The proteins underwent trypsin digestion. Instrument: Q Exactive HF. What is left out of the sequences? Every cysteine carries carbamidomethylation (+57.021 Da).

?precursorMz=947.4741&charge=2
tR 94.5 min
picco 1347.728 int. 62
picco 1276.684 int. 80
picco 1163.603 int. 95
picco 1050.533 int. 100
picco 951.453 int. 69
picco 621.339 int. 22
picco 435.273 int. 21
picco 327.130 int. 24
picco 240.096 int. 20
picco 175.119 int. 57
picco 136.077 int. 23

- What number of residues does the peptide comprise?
  17 residues long.

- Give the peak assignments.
  y9 1050.533, y10 1163.603, y11 1276.684, y8 951.453, y12 1347.728, y1 175.119, b3-H2O 327.130, y5 621.339, y3 435.273, b2-H2O 240.096

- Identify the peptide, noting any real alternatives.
  EQSMAALLVTNDADFIR (confidence 0.99)